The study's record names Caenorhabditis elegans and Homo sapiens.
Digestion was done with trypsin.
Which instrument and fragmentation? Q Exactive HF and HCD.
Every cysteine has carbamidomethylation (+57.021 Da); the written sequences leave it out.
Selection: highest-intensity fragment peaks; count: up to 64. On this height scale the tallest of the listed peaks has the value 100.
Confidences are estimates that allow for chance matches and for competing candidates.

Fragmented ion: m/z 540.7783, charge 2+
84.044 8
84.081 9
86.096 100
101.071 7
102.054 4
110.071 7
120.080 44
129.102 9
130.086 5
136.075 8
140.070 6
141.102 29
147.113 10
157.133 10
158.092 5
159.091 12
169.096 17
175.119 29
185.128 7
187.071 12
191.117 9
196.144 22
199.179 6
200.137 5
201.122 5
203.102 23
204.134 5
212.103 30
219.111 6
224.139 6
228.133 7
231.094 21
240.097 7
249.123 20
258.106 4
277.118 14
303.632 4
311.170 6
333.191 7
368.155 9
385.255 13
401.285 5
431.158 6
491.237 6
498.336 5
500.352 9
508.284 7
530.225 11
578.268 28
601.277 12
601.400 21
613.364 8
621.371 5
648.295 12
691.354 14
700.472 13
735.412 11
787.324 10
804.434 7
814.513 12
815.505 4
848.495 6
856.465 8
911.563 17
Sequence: EFLLSMANR
ID confidence: almost certain, 99%
Modified residues: none | Theoretical neutral mass: 1079.5434 Da | Mass error: -1.2 ppm | Bond coverage: 5 of 8 | Measured neutral mass: 1079.542 Da
Explained peaks: imm E-H2O (84.044) | imm L/I (86.096) | a1 (102.054) | imm F (120.080) | y1-NH3 (158.092) | y1 (175.119) | a2 (249.123) | b2 (277.118) | y4 (491.237) | y5 (578.268) | y6 (691.354) | y7 (804.434)
Likely also present: TEINLVSFR [z=2] - b2 (231.094) | y4 (508.284) | y5 (621.371) | y6 (735.412) | y7 (848.495)